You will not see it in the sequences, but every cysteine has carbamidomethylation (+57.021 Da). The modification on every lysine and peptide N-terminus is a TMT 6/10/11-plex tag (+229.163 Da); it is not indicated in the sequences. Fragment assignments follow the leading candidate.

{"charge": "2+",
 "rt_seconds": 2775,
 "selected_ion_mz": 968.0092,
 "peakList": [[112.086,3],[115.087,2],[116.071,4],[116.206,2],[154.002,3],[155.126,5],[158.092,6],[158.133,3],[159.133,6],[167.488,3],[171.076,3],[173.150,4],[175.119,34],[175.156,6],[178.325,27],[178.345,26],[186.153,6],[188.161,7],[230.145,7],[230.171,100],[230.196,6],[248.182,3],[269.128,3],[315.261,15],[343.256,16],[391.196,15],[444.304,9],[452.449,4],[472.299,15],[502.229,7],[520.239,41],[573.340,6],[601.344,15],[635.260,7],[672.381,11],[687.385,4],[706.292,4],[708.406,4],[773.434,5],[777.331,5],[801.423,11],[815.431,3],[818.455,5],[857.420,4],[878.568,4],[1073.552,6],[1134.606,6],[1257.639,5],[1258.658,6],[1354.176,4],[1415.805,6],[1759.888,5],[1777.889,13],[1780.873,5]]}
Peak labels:
* 175.12 = y1 +R
* 391.20 = y3 +SE
* 520.24 = y4 +E
* 635.26 = y5 +D
* 706.29 = y6 +A
* 777.33 = y7 +A
* 1134.61 = y8 +K
* 343.26 = b1 +L
* 472.30 = b2 +E
* 601.34 = b3 +E
* 672.38 = b4 +A
* 801.42 = b5 +E
* 1415.81 = b9
* 708.41 = b9++
* 158.09 = y1-NH3
* 502.23 = y4-H2O
* 315.26 = a1
* 444.30 = a2
* 573.34 = a3
* 112.09 = immonium R-NH3
* 230.17 = whole tag
Leading candidate: LEEAEKAADESER
Probability: 99%
Mods: only the fixed ones
Formula: C75[13C]8H137N19[15N]2O31
Mass error: +2.1 ppm
Neutral mass: 1934.004 Da
Stretches of unproven order: S11-E12

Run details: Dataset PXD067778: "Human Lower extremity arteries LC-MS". Taxonomy: Homo sapiens. Recorded for this sample: material: lower extremity artery. Proteolysis was carried out with trypsin. The instrument in this experiment was TripleTOF 5600; ions were fragmented by HCD.